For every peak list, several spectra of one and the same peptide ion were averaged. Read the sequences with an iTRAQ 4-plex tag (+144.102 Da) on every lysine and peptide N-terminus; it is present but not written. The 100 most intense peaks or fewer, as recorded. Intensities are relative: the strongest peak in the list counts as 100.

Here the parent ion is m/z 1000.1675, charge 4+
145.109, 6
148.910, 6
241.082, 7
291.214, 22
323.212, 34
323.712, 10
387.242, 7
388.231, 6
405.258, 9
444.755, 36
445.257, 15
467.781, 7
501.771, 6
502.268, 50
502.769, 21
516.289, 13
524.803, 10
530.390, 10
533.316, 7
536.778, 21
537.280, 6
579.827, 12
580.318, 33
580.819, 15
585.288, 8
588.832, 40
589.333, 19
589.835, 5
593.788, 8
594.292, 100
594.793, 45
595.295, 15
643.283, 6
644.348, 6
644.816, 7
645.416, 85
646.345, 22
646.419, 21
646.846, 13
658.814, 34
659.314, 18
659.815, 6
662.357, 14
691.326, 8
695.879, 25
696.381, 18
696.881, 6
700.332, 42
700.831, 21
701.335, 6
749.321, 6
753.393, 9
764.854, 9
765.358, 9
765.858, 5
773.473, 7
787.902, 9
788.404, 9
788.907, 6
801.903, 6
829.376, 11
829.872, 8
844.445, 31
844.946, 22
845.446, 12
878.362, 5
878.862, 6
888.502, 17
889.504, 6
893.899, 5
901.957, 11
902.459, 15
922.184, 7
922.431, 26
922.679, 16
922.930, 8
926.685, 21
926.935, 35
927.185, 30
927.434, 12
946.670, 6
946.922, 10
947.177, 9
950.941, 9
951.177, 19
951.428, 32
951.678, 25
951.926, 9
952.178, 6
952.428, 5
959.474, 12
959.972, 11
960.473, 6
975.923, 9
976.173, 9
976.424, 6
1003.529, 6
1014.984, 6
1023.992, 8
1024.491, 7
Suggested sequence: KIDQDDS[Phospho]DET[Phospho]EEEDDLS[Phospho]DVDQNKEQNK
ID confidence: firm
PTMs: phosphorylation on S7, phosphorylation on T10 and phosphorylation on S17 | Formula: C141[13C]12H248N39[15N]4O75P3 | Monoisotopic mass: 3996.6411 Da | Backbone bonds with an ion: 17 of 26
Fragment matches:
- y1, 291.214
- y2, 405.258
- y3, 533.316
- y4, 662.357
- y5^2, 467.781
- y6^2, 524.803
- y7^2, 588.832
- y8^2, 646.345
- y9^2, 695.879
- y10^2, 753.393
- y13^2, 950.941
- b2, 530.390
- b3, 645.416
- b3^2, 323.212
- b4, 773.473
- b4^2, 387.242
- b5, 888.502
- b5^2, 444.755
- b6, 1003.529
- b6^2, 502.268
- b8^2, 643.283
- y2-NH3, 388.231
- y3-NH3, 516.289
- y4-H2O, 644.348
- y7-H2O^2, 579.827
- y7-NH3^2, 580.318
- y11-H3PO4^2, 787.902
- y12-H3PO4^2, 844.445
- y13-H3PO4^2, 901.957
- y14-H3PO4^2, 959.474
- y15-H3PO4^2, 1023.992
- b7-H3PO4^2, 536.778
- b8-H3PO4^2, 594.292
- b9-H3PO4^2, 658.814
- b10-H3PO4^2, 749.321
- b12-H3PO4^2, 878.362
- cleaved tag, 145.109
- b3^2 13C, 323.712
- b5^2 13C, 445.257
- b6^2 13C, 502.769
- b7-H3PO4^2 13C, 537.280
- y7-NH3^2 13C, 580.819
- y7^2 13C, 589.333
- y7^2 13C2, 589.835
- b8-H3PO4^2 13C, 594.793
- b8-H3PO4^2 13C2, 595.295
- b3 13C, 646.419
- y8^2 13C, 646.846
- b9-H3PO4^2 13C, 659.314
- b9-H3PO4^2 13C2, 659.815
- y9^2 13C, 696.381
- y9^2 13C2, 696.881
- y11-H3PO4^2 13C, 788.404
- y11-H3PO4^2 13C2, 788.907
- y12-H3PO4^2 13C, 844.946
- y12-H3PO4^2 13C2, 845.446
- b12-H3PO4^2 13C, 878.862
- b5 13C, 889.504
- y13-H3PO4^2 13C, 902.459
- y14-H3PO4^2 13C, 959.972
- y14-H3PO4^2 13C2, 960.473
- y15-H3PO4^2 13C, 1024.491

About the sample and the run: The biological source of the sample is Plasmodium falciparum. Dissociation method: HCD.